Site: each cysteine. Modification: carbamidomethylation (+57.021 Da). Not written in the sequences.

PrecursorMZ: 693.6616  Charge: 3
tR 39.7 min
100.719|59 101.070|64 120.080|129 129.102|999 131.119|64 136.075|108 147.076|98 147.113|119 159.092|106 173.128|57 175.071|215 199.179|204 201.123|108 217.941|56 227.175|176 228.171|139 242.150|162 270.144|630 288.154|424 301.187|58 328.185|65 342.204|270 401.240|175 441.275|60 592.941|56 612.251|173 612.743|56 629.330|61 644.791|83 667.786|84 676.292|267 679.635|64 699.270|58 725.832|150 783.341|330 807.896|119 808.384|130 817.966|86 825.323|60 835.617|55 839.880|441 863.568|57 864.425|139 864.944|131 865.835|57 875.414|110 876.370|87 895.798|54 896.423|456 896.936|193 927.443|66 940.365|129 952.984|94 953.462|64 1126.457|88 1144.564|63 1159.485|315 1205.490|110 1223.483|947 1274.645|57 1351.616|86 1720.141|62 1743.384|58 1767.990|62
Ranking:
1. SSILLDVKPWDDETDM(+15.99)AK, probable, 90%
Chemical formula: C90H143N21O33S; Precursor error: -11.9 ppm; Intensity explained: 73%; Observed mass: 2077.963 Da; Stretches of unproven order: P9-W10, D12-A17
Matched peaks: 129.102 [y1-18], 147.076 [a2], 147.113 [y1], 159.092 [Imm-W], 175.071 [b2], 199.179 [IL-28 internal], 201.123 [y2-17], 227.175 [IL internal], 228.171 [VK internal], 270.144 [b3-18], 288.154 [b3], 301.187 [y3-64], 328.185 [LDV internal], 342.204 [LLD internal], 401.240 [b4], 612.251 [y10^2], 667.786 [y11-17^2], 676.292 [y11^2], 725.832 [y12^2], 783.341 [y13^2], 825.323 [y7], 839.880 [y14^2], 864.425 [y15-64^2], 896.423 [y15^2], 940.365 [y8], 952.984 [y16^2], 1159.485 [y10-64], 1205.490 [y10-18], 1223.483 [y10]

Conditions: Sample origin: Homo sapiens. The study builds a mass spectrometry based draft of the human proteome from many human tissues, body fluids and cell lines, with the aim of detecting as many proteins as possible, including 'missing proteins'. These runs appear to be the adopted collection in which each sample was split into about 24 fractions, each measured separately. Tandem mass spectra were obtained by HCD.